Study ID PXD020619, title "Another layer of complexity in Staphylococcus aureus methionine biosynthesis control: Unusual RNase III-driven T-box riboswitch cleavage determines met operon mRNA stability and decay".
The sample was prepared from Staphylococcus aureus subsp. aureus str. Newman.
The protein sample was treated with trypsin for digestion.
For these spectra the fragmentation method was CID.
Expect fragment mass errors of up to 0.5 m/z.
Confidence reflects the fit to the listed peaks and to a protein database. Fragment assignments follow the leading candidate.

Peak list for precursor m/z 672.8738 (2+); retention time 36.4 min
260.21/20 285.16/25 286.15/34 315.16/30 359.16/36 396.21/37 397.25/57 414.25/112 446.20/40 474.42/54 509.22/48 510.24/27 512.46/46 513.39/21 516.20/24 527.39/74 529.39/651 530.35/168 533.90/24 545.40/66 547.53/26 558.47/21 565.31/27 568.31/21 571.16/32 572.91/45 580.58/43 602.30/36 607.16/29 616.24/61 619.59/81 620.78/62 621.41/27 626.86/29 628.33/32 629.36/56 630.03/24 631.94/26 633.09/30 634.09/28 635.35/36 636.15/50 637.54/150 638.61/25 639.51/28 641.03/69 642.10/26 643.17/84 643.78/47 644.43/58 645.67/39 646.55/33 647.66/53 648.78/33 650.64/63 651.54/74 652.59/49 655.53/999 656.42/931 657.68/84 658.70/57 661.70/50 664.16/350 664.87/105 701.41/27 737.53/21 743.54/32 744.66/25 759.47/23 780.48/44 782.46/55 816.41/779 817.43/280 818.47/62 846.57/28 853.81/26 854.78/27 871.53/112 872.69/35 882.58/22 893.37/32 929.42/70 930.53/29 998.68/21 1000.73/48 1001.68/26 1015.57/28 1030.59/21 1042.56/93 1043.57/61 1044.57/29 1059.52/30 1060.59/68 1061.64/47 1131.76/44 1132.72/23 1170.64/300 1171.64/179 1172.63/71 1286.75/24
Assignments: 529.39 is y4, 644.43 is y5 +D, 743.54 is y6 +V, 871.53 is y7 +Q, 602.30 is b4, 701.41 is b5 +V, 816.41 is b6 +D, 929.42 is b7 +L, 1042.56 is b8 +I, 1170.64 is b9 +K, 446.20 is a3, 664.16 is parent-H2O++, 530.35 is y4 isotope, 817.43 is b6 isotope, 872.69 is y7 isotope, 930.53 is b7 isotope, 1043.57 is b8 isotope, 1171.64 is b9 isotope
Possible sequences:
1. [+57.0215]-RMEQVDLIKR (prob. 80%)
2. anything else (prob. 20%)
Observed mass: 1343.733 Da